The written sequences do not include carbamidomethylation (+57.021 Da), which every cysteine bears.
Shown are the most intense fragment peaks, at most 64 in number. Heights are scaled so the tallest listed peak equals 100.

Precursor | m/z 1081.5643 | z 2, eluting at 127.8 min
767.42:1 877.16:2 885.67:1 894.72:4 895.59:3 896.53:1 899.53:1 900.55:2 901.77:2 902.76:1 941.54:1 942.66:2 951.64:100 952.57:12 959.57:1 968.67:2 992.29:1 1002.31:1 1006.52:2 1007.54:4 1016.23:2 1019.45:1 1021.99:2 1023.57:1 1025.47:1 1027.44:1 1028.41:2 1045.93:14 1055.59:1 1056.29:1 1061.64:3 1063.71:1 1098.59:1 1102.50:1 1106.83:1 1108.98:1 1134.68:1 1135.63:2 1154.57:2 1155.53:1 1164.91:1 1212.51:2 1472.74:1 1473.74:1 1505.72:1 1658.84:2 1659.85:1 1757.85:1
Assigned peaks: y18-H2O++ = 942.66, y18++ = 951.64, y10 = 1006.52
Possible sequences:
  IFPPSDEQ[+0.9840]LKSGTASVVCLL	0.45
  anything else	0.55
Measured neutral mass: 2161.114 Da

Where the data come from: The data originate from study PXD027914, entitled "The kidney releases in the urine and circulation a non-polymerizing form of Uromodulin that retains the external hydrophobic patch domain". Organism: Homo sapiens. Sample details: method: Orbitrap Fusion Lumos, chymotrypsin digest, CID. The proteins were cleaved with chymotrypsin. Ion dissociation was performed by CID. The fragment scans are low resolution (about ±0.5 m/z).